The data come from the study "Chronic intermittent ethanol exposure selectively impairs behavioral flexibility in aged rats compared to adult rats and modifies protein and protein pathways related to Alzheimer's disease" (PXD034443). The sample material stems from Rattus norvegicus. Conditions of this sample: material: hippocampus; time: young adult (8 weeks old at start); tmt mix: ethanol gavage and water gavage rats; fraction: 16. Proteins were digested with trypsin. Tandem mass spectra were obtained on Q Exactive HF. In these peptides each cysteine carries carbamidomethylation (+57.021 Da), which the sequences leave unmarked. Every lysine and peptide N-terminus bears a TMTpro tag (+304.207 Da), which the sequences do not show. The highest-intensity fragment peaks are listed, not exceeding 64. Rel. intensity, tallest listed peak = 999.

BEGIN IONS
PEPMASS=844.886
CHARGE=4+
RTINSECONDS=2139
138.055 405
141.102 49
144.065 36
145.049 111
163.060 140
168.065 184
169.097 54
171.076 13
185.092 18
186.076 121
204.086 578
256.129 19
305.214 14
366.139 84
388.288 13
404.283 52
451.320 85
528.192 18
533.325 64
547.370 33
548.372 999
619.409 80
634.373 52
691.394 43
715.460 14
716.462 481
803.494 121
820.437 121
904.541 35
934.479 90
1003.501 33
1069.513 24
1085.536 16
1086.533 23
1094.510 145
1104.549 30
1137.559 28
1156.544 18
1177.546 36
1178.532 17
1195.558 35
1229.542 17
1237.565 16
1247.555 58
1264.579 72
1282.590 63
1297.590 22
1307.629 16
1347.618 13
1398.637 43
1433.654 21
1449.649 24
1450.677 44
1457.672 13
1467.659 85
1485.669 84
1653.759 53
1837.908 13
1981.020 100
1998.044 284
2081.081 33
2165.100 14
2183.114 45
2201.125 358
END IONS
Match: VETGEN[+1378.4757]CTSPAPK
Estimated confidence: 0.90
Modified residues: an N-glycan of composition HexNAc2Hex6 on N6 | Formula: C124[13C]14H228N20[15N]4O69S | Bond coverage: 12 of 12 | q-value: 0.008 | Protein match: Inositol 1,4,5-trisphosphate-gated calcium channel ITPR1 (Itpr1, P29994) | Taxon: Rattus norvegicus
Marked peaks: 138.055 HexNAc fragment oxonium | 141.102 PA-CO internal | 144.065 HexNAc fragment oxonium | 168.065 HexNAc-2H2O oxonium | 169.097 PA internal | 185.092 SP internal | 186.076 HexNAc-H2O oxonium | 204.086 HexNAc oxonium | 256.129 SPA internal | 305.214 tag ion | 366.139 HexHexNAc oxonium | 404.283 b1+ | 451.320 y1+ | 528.192 Hex2HexNAc oxonium | 533.325 b2+ | 548.372 y2+ | 619.409 y3+ | 634.373 b3+ | 691.394 b4+ | 716.462 y4+ | 803.494 y5+ | 820.437 b5+ | 904.541 y6+ | 934.479 b6+ | 1094.510 b7+ | 1177.546 b8-H2O+ | 1178.532 b8-NH3+ | 1195.558 b8+ | 1264.579 b9-H2O+ | 1282.590 b9+ | 1433.654 b11-NH3+ | 1450.677 b11+ | 1998.044 Y0+ | 2201.125 Y1+